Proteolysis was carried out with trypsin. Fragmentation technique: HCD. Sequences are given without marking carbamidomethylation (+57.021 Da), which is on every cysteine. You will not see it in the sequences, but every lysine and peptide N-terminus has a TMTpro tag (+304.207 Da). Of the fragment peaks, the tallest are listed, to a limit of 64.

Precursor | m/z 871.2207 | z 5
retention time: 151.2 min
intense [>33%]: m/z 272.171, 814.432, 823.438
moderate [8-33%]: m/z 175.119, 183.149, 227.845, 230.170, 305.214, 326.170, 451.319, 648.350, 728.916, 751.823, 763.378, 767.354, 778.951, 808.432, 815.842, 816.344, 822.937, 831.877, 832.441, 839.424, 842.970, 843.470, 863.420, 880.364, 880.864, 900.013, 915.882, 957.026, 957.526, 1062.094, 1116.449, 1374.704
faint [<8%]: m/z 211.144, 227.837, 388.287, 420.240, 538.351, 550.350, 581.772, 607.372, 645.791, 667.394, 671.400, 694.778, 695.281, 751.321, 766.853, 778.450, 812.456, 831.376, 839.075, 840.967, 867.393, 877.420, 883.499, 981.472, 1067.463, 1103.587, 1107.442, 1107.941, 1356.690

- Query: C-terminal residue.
  Lysine [K].

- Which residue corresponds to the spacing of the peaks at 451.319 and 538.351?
  Gap 87.032: serine (S), residue mass 87.032.

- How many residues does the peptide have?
  Its length is 29 residues.

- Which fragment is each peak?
  957.53: y11++ isotope, 326.17: PID internal, 957.03: y11++, 451.32: y1, 816.34: b10++ isotope, 880.86: b11++ isotope, 843.47: y9++ isotope, 915.88: b12++, 880.36: b11++, 305.21: tag ion, 767.35: b10-H3PO4++ isotope, 815.84: b10++, 751.82: b9++ isotope, 728.92: y7++, 778.95: y8++ isotope, 831.88: b11-H3PO4++ isotope, 842.97: y9++, 1062.09: y13++, 778.45: y8++, 766.85: b10-H3PO4++, 695.28: b8++ isotope, 538.35: y2, 694.78: b8++, 645.79: b8-H3PO4++, 831.38: b11-H3PO4++, 751.32: b9++, 550.35: y4++, 607.37: y5++, 671.40: y6++, 667.39: y3

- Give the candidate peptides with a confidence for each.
  1. EREES(ph)EDELEEANGNNPIDIEVDQNKESK (99%)